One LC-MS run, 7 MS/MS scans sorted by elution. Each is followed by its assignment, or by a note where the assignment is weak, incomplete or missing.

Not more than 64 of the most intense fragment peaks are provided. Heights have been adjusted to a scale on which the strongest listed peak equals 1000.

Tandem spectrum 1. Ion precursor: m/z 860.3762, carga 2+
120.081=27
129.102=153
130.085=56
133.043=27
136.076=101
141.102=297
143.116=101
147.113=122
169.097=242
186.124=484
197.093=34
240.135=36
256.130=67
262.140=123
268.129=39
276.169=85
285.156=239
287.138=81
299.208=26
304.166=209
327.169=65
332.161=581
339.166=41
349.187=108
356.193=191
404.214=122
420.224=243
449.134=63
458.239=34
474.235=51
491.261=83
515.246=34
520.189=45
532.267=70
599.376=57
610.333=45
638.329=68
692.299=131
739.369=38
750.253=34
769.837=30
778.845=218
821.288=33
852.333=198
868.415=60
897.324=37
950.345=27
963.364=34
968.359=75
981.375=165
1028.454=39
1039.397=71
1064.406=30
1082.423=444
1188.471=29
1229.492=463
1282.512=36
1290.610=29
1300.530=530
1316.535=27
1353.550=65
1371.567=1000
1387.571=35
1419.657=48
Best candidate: YK[Carbamidomethyl]AAFTEC[Carbamidomethyl]C[Carbamidomethyl]QAADK (moderate)
Assignments:
1371.567 y12
332.161 b2-NH3
1300.530 y11
1229.492 y10
1082.423 y9
420.224 b3
778.845 y13^2+
852.333 y7
981.375 y8
129.102 y1-H2O
692.299 y6
262.140 y2
147.113 y1
404.214 y4
349.187 b2
136.076 imm(Y)
491.261 b4
532.267 y5
638.329 b5
1353.550 y12-H2O
868.415 b7
130.085 y1-NH3
474.235 b4-NH3
610.333 a5
1028.454 b8
739.369 b6
1282.512 y11-H2O
1387.571 b11
515.246 y5-NH3
963.364 y8-H2O
1064.406 y9-H2O
769.837 y13-H2O^2+
1188.471 b9
1316.535 b10
133.043 imm(C(cam))
120.081 imm(F)

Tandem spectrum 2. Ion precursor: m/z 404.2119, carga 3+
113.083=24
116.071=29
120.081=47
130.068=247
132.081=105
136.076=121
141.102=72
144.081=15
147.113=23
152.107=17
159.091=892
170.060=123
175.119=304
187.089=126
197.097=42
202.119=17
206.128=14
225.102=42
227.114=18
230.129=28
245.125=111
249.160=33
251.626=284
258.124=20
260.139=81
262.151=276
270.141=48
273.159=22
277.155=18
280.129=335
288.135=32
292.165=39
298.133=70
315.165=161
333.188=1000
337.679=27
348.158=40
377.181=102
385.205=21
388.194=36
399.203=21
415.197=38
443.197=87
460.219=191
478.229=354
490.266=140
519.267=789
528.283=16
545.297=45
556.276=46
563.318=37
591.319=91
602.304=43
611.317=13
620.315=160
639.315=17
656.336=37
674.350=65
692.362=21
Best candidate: EK[Carbamidomethyl]YLTWASR (low) or [Carbamidomethyl]-EKYLTWASR (very low) or E[Carbamidomethyl]KYLTWASR (very low)
The fragments leave the site open.
Assignments for the leading candidate:
333.188 y3
159.091 imm(W)
519.267 y4
478.229 b3
175.119 y1
251.626 y4-NH3^2+
262.151 y2
460.219 b3-H2O
315.165 b2
620.315 y5
136.076 imm(Y)
245.125 y2-NH3
591.319 b4
260.139 y4^2+
674.350 b5-H2O
602.304 y5-H2O
563.318 a4
249.160 int YL-CO
288.135 int TW
230.129 int WA-CO
337.679 b5-H2O^2+
692.362 b5
258.124 int WA
277.155 int YL

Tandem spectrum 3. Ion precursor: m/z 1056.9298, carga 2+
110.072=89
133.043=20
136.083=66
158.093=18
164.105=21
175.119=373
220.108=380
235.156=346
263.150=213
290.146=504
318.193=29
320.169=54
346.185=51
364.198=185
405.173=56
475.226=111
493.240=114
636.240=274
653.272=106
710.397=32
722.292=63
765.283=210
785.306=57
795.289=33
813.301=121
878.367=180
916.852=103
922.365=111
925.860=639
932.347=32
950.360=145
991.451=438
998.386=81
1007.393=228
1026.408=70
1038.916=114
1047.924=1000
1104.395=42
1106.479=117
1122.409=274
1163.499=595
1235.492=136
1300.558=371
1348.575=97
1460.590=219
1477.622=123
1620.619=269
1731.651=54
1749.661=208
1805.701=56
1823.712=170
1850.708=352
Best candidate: [Delta:H(2)C(2)]-VHTEC[Carbamidomethyl]C[Carbamidomethyl]HGDLLEC[Carbamidomethyl]ADDR (high)
Mass error: -0.4 ppm
Bonds covered: 14 of 16
Protein: Albumin (ALB, P02768)
Order not shown by the fragments: V1-H2, C13-A14
Assignments:
1047.924 p-H2O^2+
925.860 y15^2+
1163.499 y10
290.146 y2
991.451 y8
175.119 y1
1300.558 y11
1850.708 y15
235.156 a2
636.240 y5
1122.409 b9
1620.619 y13
1460.590 y12
263.150 b2
765.283 y6
1749.661 y14
364.198 b3
878.367 y7
1823.712 b15
950.360 b7
1235.492 b10
1477.622 b12
813.301 b6
1106.479 y9
493.240 b4
475.226 b4-H2O
922.365 a7
653.272 b5
916.852 y15-H2O^2+
1348.575 b11
110.072 imm(H)
722.292 y12-NH3^2+
785.306 a6
1805.701 b15-H2O
405.173 y3
1731.651 y14-H2O
346.185 b3-H2O
1104.395 b9-H2O
795.289 b6-H2O
932.347 b7-H2O
133.043 imm(C(cam))
158.093 y1-NH3

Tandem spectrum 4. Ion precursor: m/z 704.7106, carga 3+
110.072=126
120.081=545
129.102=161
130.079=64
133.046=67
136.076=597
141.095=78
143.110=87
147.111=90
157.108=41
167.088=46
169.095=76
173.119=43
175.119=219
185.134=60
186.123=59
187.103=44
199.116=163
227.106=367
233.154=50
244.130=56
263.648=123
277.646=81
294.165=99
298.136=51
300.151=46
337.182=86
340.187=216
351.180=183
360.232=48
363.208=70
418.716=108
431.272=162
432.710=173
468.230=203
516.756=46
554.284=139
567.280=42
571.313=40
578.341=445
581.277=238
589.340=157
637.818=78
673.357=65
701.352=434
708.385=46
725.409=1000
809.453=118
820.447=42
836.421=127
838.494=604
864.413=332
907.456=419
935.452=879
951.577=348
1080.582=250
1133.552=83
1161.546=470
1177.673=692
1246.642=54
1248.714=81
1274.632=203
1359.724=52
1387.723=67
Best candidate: RHPYFYAPELLFFAK[Carbamidomethyl]R (high)
Mass error: -0.3 ppm
Bonds covered: 13 of 15
Protein: Albumin (ALB, P02768)
Order not shown by the fragments: R1-H2, P3-Y4
Assignments:
725.409 y5
935.452 b7
1177.673 y9
838.494 y6
136.076 imm(Y)
120.081 imm(F)
1161.546 b9
578.341 y4
701.352 b5
907.456 a7
951.577 y7
864.413 b6
581.277 b9^2+
175.119 y1
340.187 int PEL
468.230 b7^2+
1274.632 b10
351.180 b5^2+
432.710 b6^2+
431.272 y3
589.340 y9^2+
554.284 b4
836.421 a6
110.072 imm(H)
294.165 b2
1133.552 a9
277.646 b4^2+
1248.714 y10
637.818 b10^2+
169.095 int AP
363.208 y5^2+
1387.723 b11
673.357 a5
1246.642 a10
1359.724 a11
360.232 y2
708.385 y5-NH3
516.756 b8^2+
157.108 y1-H2O

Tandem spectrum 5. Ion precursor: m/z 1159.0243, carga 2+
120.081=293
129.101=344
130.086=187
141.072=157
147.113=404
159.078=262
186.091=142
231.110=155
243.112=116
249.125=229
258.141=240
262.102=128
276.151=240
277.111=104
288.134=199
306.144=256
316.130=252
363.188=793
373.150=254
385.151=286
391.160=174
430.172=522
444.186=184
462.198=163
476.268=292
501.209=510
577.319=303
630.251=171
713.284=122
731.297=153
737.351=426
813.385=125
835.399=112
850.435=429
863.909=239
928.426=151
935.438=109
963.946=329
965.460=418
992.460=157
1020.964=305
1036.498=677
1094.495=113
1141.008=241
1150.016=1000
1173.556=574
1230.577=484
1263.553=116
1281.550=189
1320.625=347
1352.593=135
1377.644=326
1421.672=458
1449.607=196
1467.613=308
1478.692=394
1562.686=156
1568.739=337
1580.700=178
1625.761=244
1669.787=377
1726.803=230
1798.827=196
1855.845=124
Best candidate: unknown

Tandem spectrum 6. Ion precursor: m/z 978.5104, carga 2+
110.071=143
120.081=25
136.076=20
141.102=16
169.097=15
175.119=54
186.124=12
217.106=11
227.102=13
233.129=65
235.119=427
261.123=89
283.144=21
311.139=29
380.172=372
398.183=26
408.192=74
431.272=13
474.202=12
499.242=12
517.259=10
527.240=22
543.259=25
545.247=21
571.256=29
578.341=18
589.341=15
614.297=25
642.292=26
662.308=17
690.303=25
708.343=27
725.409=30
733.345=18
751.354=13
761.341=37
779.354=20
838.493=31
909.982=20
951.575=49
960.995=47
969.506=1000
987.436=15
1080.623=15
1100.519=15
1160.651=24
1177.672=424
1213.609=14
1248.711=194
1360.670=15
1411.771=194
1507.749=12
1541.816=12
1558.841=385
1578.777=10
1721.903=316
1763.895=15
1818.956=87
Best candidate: HPYFYAPELLFFAK[Carbamidomethyl]R (moderate)
Assignments:
969.506 p-H2O^2+
235.119 b2
1177.672 y9
1558.841 y12
380.172 b3-H2O
1721.903 y13
1411.771 y11
1248.711 y10
110.071 imm(H)
261.123 int PY
1818.956 y14
408.192 int PYF
233.129 int PY-CO
175.119 y1
951.575 y7
761.341 b6-H2O
838.493 y6
725.409 y5
571.256 int PYFY
311.139 int YF
398.183 b3
642.292 int PYFYA
120.081 imm(F)
690.303 b5-H2O
1160.651 y9-NH3
527.240 b4-H2O
283.144 int YF-CO
545.247 b4
779.354 b6
909.982 y14^2+
136.076 imm(Y)
578.341 y4
141.102 int AP-CO
169.097 int AP
1360.670 b11-H2O
987.436 b8-H2O
1763.895 b14-H2O
589.341 y9^2+
1100.519 b9-H2O
1080.623 y8
1213.609 b10-H2O
751.354 a6
227.102 int PE
431.272 y3
474.202 int YFY
1541.816 y12-NH3
1507.749 b12-H2O
217.106 b2-H2O
517.259 a4
1578.777 b13-H2O

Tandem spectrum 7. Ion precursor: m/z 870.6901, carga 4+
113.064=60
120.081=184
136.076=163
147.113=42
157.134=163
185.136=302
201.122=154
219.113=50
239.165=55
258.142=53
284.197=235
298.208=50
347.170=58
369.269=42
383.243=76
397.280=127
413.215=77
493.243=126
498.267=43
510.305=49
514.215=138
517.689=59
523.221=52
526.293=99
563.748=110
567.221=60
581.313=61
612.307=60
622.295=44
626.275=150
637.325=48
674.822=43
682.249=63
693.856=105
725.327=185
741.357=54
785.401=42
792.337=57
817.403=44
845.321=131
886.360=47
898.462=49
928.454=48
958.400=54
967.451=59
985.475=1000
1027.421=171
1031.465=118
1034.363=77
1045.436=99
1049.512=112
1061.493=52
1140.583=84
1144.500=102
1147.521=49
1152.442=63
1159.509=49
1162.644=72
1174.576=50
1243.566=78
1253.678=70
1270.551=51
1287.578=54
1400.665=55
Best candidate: [Carbamidomethyl]-DLGEENFKALVLIAFAQYLQQC[Carbamidomethyl]PFEDHVK (very low) or DLGEENFK[Carbamidomethyl]ALVLIAFAQYLQQC[Carbamidomethyl]PFEDHVK (very low)
The fragments leave the site open.
Assignments for the leading candidate:
120.081 imm(F)
136.076 imm(Y)
1031.465 y8
383.243 y3
1400.665 y11
1287.578 y10
258.142 a2
1061.493 b9
1270.551 y10-NH3
1174.576 b10
1159.509 y9
637.325 b11^2+
498.267 y4
147.113 y1

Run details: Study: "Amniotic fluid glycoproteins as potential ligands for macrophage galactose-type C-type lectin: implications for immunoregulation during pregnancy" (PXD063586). Species sampled: Homo sapiens. The study tests whether human amniotic fluid glycoproteins bind the macrophage galactose-type C-type lectin (MGL, CLEC10A), a possible immunoregulatory route during pregnancy. Amniotic fluid proteins were isolated by MGL pull-down and by the GalNAc-binding lectins WFL and VVL, and identified by LC-MS/MS. MGL-isolated proteins were also separated by gel into fractions. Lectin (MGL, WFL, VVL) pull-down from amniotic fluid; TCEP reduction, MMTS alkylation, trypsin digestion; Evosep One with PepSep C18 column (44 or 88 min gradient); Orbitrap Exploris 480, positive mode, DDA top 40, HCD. Conditions of this sample: material: amniotic fluid. The digestion used trypsin. Mass spectrometer: Orbitrap Exploris 480.